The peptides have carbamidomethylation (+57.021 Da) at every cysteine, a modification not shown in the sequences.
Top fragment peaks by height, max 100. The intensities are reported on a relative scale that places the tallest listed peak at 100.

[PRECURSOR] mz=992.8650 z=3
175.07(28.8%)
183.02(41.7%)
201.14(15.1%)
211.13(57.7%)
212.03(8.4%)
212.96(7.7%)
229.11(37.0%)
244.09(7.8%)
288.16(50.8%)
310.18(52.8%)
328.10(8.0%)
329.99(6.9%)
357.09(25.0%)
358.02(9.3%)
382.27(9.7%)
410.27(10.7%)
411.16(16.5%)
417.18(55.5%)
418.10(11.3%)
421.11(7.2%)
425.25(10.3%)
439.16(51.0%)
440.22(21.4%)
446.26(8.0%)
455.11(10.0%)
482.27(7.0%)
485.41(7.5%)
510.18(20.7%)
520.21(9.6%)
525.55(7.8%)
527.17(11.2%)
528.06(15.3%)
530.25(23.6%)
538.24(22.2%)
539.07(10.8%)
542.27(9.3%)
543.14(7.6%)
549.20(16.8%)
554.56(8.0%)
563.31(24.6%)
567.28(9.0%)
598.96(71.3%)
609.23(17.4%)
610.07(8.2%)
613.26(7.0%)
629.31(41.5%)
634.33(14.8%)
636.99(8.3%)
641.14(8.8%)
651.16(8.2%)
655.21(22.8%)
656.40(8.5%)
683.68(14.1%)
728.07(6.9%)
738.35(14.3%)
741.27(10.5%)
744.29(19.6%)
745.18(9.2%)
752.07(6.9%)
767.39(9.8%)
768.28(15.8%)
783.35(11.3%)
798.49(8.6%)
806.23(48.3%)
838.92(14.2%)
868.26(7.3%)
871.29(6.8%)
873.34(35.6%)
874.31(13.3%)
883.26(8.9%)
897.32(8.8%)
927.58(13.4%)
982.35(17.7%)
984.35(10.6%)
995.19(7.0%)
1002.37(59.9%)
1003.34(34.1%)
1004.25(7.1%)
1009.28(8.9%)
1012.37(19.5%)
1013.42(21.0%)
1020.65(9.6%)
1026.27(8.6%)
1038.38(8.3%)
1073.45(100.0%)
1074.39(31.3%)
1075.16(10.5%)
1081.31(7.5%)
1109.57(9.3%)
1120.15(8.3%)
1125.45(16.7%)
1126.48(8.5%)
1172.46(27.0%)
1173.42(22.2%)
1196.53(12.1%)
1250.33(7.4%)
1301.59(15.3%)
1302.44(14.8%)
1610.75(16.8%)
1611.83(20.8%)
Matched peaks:
y1: 175.07
y2: 288.16
y3: 417.18
y4: 530.25
y5: 629.31
y6: 744.29
y7: 873.34
y8: 1002.37
y9: 1073.45
y10: 1172.46
y11: 1301.59
y14: 1610.75
y14++: 806.23
b2: 229.11
b3: 357.09
b6: 542.27
b7: 655.21
b7++: 328.10
b8: 768.28
b9: 883.26
b10: 1012.37
b11: 1125.45
b12: 1196.53
b12++: 598.96
b14++: 683.68
b17++: 838.92
y3 isotope: 418.10
b7 isotope: 656.40
y6 isotope: 745.18
y7 isotope: 874.31
y8 isotope: 1003.34
y9 isotope: 1074.39
b11 isotope: 1126.48
y10 isotope: 1173.42
y11 isotope: 1302.44
y14 isotope: 1611.83
Possible peptides:
1. VEQGAGILDEIAAVPLVEVAEEDVLELR - almost certain, 99%
Chemical formula: C131H218N32O46; Calculated monoisotopic mass: 2975.5703 Da; Intensity explained: 53%; Species: Drosophila melanogaster; Measured neutral mass: 2975.573 Da; Order not fixed by the main ion series: V1-E2, G4-G6, A13-V14, P15-V17

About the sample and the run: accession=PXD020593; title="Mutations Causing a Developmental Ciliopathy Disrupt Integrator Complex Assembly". Species listed for the study: Drosophila melanogaster and Homo sapiens. The sample: strain: S2. Protease: trypsin. Acquisition was done on Orbitrap Fusion. Fragment masses are of low resolution, good to about 0.5 m/z.